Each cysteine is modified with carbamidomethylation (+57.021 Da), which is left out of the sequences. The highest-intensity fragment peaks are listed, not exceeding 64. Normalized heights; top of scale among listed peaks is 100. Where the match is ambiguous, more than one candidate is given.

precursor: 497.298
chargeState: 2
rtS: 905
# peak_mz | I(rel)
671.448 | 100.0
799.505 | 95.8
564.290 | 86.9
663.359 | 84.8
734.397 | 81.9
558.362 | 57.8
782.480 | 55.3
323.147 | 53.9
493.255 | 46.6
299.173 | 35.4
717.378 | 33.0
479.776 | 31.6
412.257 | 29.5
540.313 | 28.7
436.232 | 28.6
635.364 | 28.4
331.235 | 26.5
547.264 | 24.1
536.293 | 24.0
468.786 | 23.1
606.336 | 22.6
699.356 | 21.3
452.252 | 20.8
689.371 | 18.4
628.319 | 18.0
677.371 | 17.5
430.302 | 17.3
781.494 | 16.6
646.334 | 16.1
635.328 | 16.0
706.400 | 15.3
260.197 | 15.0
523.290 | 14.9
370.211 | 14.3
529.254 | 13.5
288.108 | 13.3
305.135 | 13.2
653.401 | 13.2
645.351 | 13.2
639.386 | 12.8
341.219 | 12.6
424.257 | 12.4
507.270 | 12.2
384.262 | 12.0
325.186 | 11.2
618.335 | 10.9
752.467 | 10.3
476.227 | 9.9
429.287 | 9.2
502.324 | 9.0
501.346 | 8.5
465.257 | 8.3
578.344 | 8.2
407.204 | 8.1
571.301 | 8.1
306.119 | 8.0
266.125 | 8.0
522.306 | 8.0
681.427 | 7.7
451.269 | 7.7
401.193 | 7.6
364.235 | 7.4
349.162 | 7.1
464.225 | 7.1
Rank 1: GHQLGAVAIK [99%]
Mods: none; Stretches of unproven order: I9-K10
Fragment assignments: y2 260.197; internal HQ 266.125; internal QLG 299.173; b3-H2O 305.135; b3-NH3 306.119; b3 323.147; y3 331.235; internal LGAV 341.219; internal QLGA 370.211; y4 430.302; b4 436.232; a5 465.257; y9++ 468.786; b5-NH3 476.227; b5 493.255; y5 501.346; a6 536.293; b6-NH3 547.264; y6 558.362; b6 564.290; a7 635.364; b7-H2O 645.351; b7-NH3 646.334; b7 663.359; y7 671.448; a8 706.400; b8-NH3 717.378; b8 734.397; y8-NH3 782.480; y8 799.505

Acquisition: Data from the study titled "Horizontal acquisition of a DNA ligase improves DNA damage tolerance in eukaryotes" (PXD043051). In terms of species, the sample is from Adineta vaga. The sample: material: whole animal soluble protein extract. The protein sample was treated with trypsin for digestion. The experiment used timsTOF Pro as its mass spectrometer.